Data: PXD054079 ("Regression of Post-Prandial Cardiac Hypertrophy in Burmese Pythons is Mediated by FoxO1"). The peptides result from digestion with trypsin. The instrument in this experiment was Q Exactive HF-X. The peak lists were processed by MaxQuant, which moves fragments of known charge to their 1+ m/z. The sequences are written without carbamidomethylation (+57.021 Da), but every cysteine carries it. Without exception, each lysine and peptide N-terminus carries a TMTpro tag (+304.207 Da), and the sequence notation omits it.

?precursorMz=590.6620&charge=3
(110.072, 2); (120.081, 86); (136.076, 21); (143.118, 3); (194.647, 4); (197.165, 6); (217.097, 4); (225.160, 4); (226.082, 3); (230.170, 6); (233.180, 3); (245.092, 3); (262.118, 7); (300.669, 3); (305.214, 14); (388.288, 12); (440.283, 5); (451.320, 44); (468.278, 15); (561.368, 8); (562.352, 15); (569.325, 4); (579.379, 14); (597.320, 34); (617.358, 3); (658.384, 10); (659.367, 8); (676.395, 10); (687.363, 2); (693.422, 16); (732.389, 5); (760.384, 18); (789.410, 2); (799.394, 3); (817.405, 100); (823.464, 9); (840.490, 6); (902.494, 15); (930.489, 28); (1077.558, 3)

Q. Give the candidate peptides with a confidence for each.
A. YEYGIFNQK (0.99)

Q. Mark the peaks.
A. 120.081 (imm. F), 136.076 (imm. Y), 262.118 (int(FN)), 305.214 (tag ion), 440.283 (a1), 451.320 (y1), 468.278 (b1), 561.368 (y2-H2O), 562.352 (y2-NH3), 569.325 (a2), 579.379 (y2), 597.320 (b2), 676.395 (y3-NH3), 693.422 (y3), 732.389 (a3), 760.384 (b3), 789.410 (a4), 799.394 (b4-H2O), 817.405 (b4), 823.464 (y4-NH3), 840.490 (y4), 902.494 (a5), 930.489 (b5), 1077.558 (b6)

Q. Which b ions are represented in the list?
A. b1, b2, b3, b4, b5 and b6.